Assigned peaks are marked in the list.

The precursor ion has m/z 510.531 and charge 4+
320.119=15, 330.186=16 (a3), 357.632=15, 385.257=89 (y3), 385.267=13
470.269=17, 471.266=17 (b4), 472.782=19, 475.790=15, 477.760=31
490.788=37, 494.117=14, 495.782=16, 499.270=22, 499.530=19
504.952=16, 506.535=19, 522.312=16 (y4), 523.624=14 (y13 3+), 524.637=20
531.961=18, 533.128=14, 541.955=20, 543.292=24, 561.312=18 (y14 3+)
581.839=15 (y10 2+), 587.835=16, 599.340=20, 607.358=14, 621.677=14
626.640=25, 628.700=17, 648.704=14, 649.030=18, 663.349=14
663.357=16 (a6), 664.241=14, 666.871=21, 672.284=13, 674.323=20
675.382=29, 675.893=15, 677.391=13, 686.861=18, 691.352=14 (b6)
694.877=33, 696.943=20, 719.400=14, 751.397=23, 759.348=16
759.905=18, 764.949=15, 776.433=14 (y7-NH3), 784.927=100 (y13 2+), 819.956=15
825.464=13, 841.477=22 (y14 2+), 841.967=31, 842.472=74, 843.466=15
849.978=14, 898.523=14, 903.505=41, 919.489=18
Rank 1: PM(ox)ILGYWNVRGLTHPIR - probable, 90%
Modifications: oxidation on M2; Monoisotopic mass: 2038.0935 Da; Bonds covered: 6 of 16; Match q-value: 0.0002; Neutral mass: 2038.095 Da; Order taken from the database: P1-I3, G5-Y6, N8-T13, P15-R17

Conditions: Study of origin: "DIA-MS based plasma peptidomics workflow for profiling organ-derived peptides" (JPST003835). The sample is from Mus musculus. Sample conditions: material: liver; extract: endogenous peptide extract. The peptides went into the measurement without being digested by a protease. What were the spectra measured on? timsTOF HT.